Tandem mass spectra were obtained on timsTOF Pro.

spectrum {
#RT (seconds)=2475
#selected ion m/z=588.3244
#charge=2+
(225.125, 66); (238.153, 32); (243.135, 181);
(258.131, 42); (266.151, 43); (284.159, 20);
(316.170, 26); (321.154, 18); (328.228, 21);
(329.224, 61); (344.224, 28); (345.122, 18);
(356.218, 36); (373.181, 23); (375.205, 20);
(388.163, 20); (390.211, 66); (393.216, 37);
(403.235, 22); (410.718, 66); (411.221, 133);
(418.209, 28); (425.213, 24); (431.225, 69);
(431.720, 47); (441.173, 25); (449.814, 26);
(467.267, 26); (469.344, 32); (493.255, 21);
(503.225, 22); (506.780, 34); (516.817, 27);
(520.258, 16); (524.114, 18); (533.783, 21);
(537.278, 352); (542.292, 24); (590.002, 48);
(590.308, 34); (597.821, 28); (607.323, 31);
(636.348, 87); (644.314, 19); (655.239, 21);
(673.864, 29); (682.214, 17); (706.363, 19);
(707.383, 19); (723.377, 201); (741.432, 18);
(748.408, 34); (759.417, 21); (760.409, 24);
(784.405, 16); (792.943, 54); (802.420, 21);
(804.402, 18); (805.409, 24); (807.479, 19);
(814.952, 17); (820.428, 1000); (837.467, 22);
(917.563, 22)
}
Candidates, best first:
1. (ac)-SLIPSVFGTGR - 0.50
2. (ac)-SIIPSVFGTGR - 0.50
Peak labels, taking the likeliest candidate: 390.211 y4, 537.278 y5, 636.348 y6, 723.377 y7, 820.428 y8, 410.718 y8(2+), 467.267 y9(2+), 243.135 b2, 356.218 b3, 373.181 y4-17, 520.258 y5-17, 706.363 y7-17, 802.420 y8-18, 225.125 b2-18, 328.228 a3, 266.151 int. PSV-18, 284.159 int. PSV, 431.225 int. PSVF